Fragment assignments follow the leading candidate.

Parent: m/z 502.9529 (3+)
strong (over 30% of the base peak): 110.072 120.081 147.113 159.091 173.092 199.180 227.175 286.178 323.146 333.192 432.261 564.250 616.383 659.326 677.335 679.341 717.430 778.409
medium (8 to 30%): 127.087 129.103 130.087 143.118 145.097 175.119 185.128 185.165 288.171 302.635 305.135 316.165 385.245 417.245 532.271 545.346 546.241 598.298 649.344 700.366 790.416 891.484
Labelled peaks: 147.113 y1 +K, 333.192 y2 +W, 432.261 y3 +V, 545.346 y4 +L, 616.383 y5 +A, 717.430 y6 +T, 323.146 b3 +NAH, 564.250 b6 +PGS, 677.335 b7 +L, 790.416 b8 +I, 129.103 y1-H2O, 130.087 y1-NH3, 316.165 y2-NH3, 305.135 b3-H2O, 546.241 b6-H2O, 659.326 b7-H2O, 649.344 a7, 145.097 internal-TA-CO, 173.092 internal-TA, 185.128 internal-AL, 286.178 internal-ITA, 385.245 internal-TALV, 110.072 Imm-H, 159.091 Imm-W
Matches:
1. NAHPGSLITALVWK [99%]
Mods: none | Precursor error: +0.9 ppm | Share of listed intensity explained: 68% | Cleavages seen: 9 of 13 | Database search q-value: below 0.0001 | Order taken from the database: N1-H3, P4-S6
Probable co-eluting peptide: LLVFDLER (2+), giving 175.119 y1, 227.175 b2, 417.245 y3, 532.271 y4, 679.341 y5, 778.409 y6

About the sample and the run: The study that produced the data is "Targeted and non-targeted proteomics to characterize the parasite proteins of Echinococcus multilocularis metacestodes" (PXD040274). Sample species: Echinococcus multilocularis. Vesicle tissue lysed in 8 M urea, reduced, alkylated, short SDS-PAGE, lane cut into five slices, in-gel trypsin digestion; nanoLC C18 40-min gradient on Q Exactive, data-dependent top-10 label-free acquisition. Proteolysis was carried out with trypsin. The peptide ions were fragmented by HCD.